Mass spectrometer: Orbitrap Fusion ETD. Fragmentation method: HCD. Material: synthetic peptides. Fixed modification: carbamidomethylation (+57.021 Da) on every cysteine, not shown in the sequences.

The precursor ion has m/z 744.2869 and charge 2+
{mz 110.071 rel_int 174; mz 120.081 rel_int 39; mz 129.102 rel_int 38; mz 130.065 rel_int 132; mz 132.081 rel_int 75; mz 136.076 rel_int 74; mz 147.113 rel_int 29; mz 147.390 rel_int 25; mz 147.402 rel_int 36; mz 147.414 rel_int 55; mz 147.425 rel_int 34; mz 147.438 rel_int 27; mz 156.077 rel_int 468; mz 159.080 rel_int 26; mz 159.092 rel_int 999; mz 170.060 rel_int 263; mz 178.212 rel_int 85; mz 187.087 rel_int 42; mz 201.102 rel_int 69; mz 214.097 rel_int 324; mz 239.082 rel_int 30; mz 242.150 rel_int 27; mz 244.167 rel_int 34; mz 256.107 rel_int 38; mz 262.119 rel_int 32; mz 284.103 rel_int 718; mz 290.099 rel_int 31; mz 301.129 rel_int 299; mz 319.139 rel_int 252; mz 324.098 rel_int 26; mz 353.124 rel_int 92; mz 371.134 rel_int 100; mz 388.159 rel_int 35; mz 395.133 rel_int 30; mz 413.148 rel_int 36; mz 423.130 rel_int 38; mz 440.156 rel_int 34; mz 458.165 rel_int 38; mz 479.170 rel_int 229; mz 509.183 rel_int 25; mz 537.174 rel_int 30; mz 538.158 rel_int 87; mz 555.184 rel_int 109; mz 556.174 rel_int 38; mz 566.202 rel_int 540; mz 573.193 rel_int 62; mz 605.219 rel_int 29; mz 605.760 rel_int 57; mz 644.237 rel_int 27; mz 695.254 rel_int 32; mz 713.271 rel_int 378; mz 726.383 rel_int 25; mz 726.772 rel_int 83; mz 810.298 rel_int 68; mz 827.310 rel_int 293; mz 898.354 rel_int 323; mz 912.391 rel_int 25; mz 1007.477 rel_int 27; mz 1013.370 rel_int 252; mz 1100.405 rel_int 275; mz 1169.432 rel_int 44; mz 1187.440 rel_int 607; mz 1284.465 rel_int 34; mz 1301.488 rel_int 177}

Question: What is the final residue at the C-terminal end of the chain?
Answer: Histidine (H)

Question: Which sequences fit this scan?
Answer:
  WNSSDANFSCYH: very high, 99%

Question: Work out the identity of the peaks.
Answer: 110.071 imm(H), 120.081 imm(F), 136.076 imm(Y), 156.077 y1, 159.092 imm(W), 262.119 internal NF, 284.103 b2-NH3, 290.099 internal SSD, 301.129 b2, 319.139 y2, 324.098 internal CY, 371.134 b3-NH3, 388.159 b3, 395.133 internal FSC, 458.165 b4-NH3, 479.170 y3, 509.183 internal NFSC, 566.202 y4, 573.193 b5-NH3, 644.237 b6-NH3, 695.254 y5-H2O, 713.271 y5, 827.310 y6, 898.354 y7, 1013.370 y8, 1100.405 y9, 1169.432 b10, 1187.440 y10, 1284.465 y11-NH3, 1301.488 y11